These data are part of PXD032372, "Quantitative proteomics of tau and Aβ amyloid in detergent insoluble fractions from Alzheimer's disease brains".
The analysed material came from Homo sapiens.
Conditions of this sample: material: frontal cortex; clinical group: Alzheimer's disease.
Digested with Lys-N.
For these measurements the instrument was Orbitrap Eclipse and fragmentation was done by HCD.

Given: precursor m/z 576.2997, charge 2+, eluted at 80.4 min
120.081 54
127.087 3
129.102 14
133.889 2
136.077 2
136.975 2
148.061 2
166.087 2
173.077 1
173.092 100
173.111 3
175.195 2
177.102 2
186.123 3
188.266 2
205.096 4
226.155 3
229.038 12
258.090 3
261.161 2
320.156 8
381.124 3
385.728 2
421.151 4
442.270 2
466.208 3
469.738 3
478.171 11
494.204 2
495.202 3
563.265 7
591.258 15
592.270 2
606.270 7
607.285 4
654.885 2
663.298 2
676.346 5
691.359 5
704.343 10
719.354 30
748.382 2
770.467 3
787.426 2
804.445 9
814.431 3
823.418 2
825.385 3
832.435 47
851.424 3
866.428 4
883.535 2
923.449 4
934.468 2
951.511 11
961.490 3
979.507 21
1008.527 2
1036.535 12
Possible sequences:
1. KPC[+57.0215]YGILFGP [near certain, 99%]
Modified residues: carbamidomethylation on C3 | Chemical formula: C55H82N12O13S | Calculated mass: 1150.5845 Da | Error: +0.3 ppm | Bonds covered: 6 of 9 | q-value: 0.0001 | Protein: Cysteine-rich protein 2 (CRIP2, P52943) | Residues: 176-185 | Neutral mass: 1150.585 Da | Residues the ladder does not order: K1-P2, C3-G5
Assigned peaks:
ion	m/z
y2	173.092
imm F	120.081
b7	832.435
b6	719.354
b8	979.507
int. PC[+57.0215]YGI	591.258
b9	1036.535
int. PC[+57.0215]YG	478.171
a8	951.511
int. PC[+57.0215]YGIL	704.343
a7	804.445
b5	606.270
a6	691.359
int. FG	205.096
int. PC[+57.0215]Y	421.151
b2	226.155
b7-18	814.431
int. C[+57.0215]YG	381.124
int. PC[+57.0215]	258.090
b8-18	961.490
a9	1008.527
imm Y	136.077
int. C[+57.0215]YGI	494.204
int. FG-28	177.102
int. LF	261.161